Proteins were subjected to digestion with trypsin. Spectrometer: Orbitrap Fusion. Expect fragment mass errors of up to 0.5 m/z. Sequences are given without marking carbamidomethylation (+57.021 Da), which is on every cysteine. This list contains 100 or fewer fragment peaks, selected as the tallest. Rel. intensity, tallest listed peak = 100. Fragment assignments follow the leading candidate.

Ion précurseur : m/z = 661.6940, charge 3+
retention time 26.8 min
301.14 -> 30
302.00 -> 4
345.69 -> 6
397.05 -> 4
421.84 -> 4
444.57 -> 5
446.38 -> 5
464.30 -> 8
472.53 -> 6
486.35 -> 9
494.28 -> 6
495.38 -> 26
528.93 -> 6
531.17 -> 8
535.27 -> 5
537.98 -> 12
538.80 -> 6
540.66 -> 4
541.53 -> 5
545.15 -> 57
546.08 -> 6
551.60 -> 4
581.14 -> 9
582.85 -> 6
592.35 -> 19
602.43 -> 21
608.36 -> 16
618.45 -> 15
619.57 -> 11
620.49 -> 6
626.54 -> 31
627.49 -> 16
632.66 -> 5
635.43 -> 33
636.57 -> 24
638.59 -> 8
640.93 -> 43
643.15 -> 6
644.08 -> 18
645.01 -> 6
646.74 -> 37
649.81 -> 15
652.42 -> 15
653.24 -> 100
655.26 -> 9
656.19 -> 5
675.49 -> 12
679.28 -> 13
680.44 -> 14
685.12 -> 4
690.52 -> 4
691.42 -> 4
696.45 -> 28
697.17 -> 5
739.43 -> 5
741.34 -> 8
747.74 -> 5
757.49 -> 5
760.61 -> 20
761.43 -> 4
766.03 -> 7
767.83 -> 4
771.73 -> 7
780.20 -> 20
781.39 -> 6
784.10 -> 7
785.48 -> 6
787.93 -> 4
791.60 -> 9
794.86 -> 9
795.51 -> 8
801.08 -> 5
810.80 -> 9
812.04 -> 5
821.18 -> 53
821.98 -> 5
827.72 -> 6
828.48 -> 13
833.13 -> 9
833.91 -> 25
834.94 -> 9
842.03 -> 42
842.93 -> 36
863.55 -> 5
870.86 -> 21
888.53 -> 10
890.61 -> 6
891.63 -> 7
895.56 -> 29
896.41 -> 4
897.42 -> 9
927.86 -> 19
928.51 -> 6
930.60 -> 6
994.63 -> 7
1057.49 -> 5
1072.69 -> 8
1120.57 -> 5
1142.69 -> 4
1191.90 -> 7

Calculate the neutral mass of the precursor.
Multiplying (m/z − 1.00728) by 3 gives a neutral mass of 1982.060 Da.

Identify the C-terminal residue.
It is lysine (K).

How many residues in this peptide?
It contains 18 residues.

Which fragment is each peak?
y3 at 301.14, y4 at 464.30, y5 at 535.27, y6 at 592.35, y7 at 679.28, y8 at 780.20, y9 at 895.56, b6 at 741.34, b8²⁺ at 495.38, b9²⁺ at 545.15, b10²⁺ at 602.43, b11²⁺ at 653.24, b12²⁺ at 696.45, b14²⁺ at 760.61, b15²⁺ at 842.03, b16²⁺ at 890.61, b11-H2O²⁺ at 644.08, b15-H2O²⁺ at 833.13, y8 iso1 at 781.39, y9 iso1 at 896.41

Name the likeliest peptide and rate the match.
FKRPVITFVDTSGAYPGK
How sure: almost certain